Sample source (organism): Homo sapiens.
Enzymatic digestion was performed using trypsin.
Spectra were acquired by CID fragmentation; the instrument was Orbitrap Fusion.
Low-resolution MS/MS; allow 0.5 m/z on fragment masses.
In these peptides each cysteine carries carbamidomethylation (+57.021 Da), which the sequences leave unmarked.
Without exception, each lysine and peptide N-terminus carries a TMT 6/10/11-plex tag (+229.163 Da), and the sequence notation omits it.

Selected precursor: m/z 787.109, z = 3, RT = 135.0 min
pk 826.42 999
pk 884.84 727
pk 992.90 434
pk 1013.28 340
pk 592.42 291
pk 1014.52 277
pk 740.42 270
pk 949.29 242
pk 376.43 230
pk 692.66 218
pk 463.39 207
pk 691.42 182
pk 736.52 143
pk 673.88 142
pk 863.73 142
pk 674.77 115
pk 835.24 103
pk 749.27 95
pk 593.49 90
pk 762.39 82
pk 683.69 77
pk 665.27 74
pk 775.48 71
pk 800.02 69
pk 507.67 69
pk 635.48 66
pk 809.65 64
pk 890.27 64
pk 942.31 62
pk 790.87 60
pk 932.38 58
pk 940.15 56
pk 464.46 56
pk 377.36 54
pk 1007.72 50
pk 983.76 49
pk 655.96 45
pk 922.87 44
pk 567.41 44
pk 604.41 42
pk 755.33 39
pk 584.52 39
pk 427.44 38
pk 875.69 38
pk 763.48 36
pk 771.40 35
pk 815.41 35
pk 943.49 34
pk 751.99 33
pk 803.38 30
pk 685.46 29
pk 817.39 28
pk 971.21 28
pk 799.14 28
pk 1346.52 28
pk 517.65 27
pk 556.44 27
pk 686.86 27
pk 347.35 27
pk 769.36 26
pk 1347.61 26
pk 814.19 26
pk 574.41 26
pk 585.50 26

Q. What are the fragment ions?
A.
mz,ion
376.43,y1
377.36,y1 isotope
463.39,y2
464.46,y2 isotope
574.41,y3-H2O
592.42,y3
593.49,y3 isotope
673.88,y11++
685.46,b5
691.42,y4
692.66,b12++
749.27,b13++
762.39,y5
763.48,y5 isotope
826.42,b15-H2O++
835.24,b15++
863.73,y6
884.84,b16++
949.29,b17++
992.90,b18++

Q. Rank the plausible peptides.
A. AGLLTEQAPGDTLTAVESK - 99%